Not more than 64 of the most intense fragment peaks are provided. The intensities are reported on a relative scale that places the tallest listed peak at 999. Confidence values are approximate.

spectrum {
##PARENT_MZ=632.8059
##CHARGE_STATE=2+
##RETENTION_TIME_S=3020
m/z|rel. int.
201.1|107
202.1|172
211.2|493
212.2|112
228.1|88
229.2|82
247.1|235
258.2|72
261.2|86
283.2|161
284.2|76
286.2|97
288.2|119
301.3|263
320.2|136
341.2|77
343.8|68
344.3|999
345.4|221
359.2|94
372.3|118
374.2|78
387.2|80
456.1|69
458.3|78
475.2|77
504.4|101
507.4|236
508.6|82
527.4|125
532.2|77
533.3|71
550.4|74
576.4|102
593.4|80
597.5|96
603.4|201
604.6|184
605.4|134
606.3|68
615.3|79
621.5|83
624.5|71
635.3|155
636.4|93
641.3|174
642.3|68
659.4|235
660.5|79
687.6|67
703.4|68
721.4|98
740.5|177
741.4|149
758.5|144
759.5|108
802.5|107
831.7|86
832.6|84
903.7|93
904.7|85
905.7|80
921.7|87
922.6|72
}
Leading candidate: NSVATGEVYPLD
Assignment confidence: 0.99
Alternatives: none in contention
Molecular formula: C55H85N13O21 | Calculated monoisotopic mass: 1263.5983 Da | Share of listed intensity explained: 37% | Bonds covered: 7 of 11 | Measured neutral mass: 1263.597 Da | Order not fixed by the main ion series: N1-S2, T5-E7, L11-D12
Ion assignments: 344.3 [y3] | 301.3 [b3] | 507.4 [y4] | 247.1 [y2] | 659.4 [b7] | 740.5 [b8-H2O] | 641.3 [b7-H2O] | 202.1 [b2] | 283.2 [b3-H2O] | 758.5 [b8] | 372.3 [b4] | 921.7 [b9] | 508.6 [y4 13C] | 660.5 [b7 13C]

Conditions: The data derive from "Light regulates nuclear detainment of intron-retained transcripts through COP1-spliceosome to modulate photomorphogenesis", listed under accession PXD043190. Source organism: Arabidopsis thaliana. Recorded for this sample: genotype: DCS4 overexpression (Flag tag); treatment: immunoprecipitation bait DCS4 (Flag tag). Enzymatic digestion was performed using trypsin. MS instrument: Orbitrap Fusion | fragmentation: HCD. Expect fragment mass errors of up to 0.5 m/z.